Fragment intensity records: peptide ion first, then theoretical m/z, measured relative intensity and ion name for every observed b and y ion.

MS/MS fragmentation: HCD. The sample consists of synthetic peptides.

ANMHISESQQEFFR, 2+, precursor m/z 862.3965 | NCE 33
175.119:100[y1] 186.087:170[b2] 317.128:30[b3] 322.187:40[y2] 454.187:559[b4] 469.256:90[y3]
567.271:190[b5] 598.298:40[y4] 654.303:40[b6] 704.336:200[y11 2+] 726.357:50[y5] 769.856:50[y12 2+]
783.345:20[b7] 826.878:20[y13 2+] 854.416:70[y6] 870.377:10[b8] 941.448:200[y7] 1070.490:130[y8]
1157.522:999[y9] 1255.537:20[b11] 1270.606:490[y10] 1407.665:120[y11] 1538.706:20[y12]

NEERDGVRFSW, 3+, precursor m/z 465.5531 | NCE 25
205.097:390[y1] 244.093:80[b2] 292.129:100[y2] 376.198:20[y6 2+] 439.198:130[y3] 478.731:30[b8 2+]
511.762:130[y8 2+] 552.265:50[b9 2+] 576.283:999[y9 2+] 595.299:470[y4] 595.781:290[b10 2+] 640.805:589[y10 2+]
694.367:40[y5] 751.389:70[y6]

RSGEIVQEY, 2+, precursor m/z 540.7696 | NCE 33
182.081:729[y1] 311.124:60[y2] 321.682:80[b6 2+] 430.204:380[b4] 439.182:30[y3] 450.233:30[b8 2+]
543.289:959[b5] 642.357:999[b6] 770.416:759[b7] 899.458:340[b8]

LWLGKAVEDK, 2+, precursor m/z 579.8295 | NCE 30
147.113:559[y1] 262.140:999[y2] 300.171:270[b2] 391.182:390[y3] 413.255:90[b3] 490.251:330[y4]
523.287:50[y9 2+] 561.288:290[y5] 598.371:70[b5] 669.408:190[b6] 768.477:220[b7] 897.519:360[b8]
1012.546:390[b9]

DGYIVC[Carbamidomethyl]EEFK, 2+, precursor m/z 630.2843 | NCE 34
147.113:170[y1] 173.056:60[b2] 294.181:260[y2] 336.119:669[b3] 423.224:110[y3] 449.203:90[b4]
552.266:130[y4] 712.297:559[y5] 811.365:999[y6] 924.450:519[y7] 1087.513:20[y8]

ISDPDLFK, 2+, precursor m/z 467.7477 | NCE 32
147.113:60[y1] 201.123:120[b2] 294.181:200[y2] 310.176:30[y5 2+] 316.150:20[b3] 407.265:170[y3]
413.203:20[b4] 522.292:50[y4] 528.230:120[b5] 619.345:999[y5] 734.372:150[y6] 821.404:460[y7]

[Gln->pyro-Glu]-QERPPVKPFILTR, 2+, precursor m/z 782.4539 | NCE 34
175.119:410[y1] 241.082:50[b2] 276.167:60[y2] 389.251:50[y3] 397.183:999[b3] 437.779:20[y7 2+]
458.256:30[b8 2+] 494.236:10[b4] 502.335:30[y4] 531.790:50[b9 2+] 535.840:60[y9 2+] 584.366:280[y10 2+]
588.332:40[b10 2+] 644.874:20[b11 2+] 649.403:10[y5] 662.417:140[y11 2+] 690.357:140[b6] 695.398:20[b12 2+]
746.456:350[y6] 818.452:210[b7] 874.551:130[y7] 973.619:40[y8] 1062.573:40[b9] 1070.672:130[y9]
1167.725:699[y10] 1175.657:50[b10] 1288.741:30[b11] 1389.789:60[b12]

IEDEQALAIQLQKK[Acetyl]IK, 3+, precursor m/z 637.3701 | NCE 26
147.113:20[y1] 243.134:280[b2] 260.197:20[y2] 358.161:50[b3] 430.302:20[y3] 464.303:10[y7 2+]
487.203:20[b4] 520.845:20[y8 2+] 556.364:60[y9 2+] 558.397:20[y4] 612.906:80[y10 2+] 615.262:10[b5]
648.424:150[y11 2+] 686.299:20[b6] 686.456:20[y5] 712.453:130[y12 2+] 776.975:110[y13 2+] 799.540:40[y6]
834.488:999[y14 2+] 870.420:20[b8] 899.009:450[y15 2+] 927.599:60[y7] 1040.683:50[y8] 1111.720:60[y9]
1224.804:20[y10] 1295.841:10[y11]

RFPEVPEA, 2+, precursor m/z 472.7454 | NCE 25
219.098:20[y2] 315.174:20[b5 2+] 316.150:559[y3] 363.700:70[b6 2+] 428.222:10[b7 2+] 530.272:150[b4]
629.341:999[b5] 788.383:110[y7] 855.436:80[b7]

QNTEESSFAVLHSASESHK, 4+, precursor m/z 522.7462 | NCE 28
147.113:130[y1] 243.109:60[b2] 294.143:20[y5 2+] 344.156:20[b3] 365.524:20[y10 3+] 371.204:50[y3]
389.204:30[y11 3+] 438.226:130[y12 3+] 441.707:210[y8 2+] 467.237:60[y13 3+] 473.199:120[b4] 498.249:310[y9 2+]
500.246:10[y4] 547.783:400[y10 2+] 583.302:999[y11 2+] 587.278:30[y5] 602.242:120[b5] 656.836:589[y12 2+]
689.274:30[b6] 700.352:320[y13 2+] 743.868:130[y14 2+] 745.348:200[y7] 776.306:70[b7] 808.389:60[y15 2+]
882.406:130[y8] 995.490:60[y9]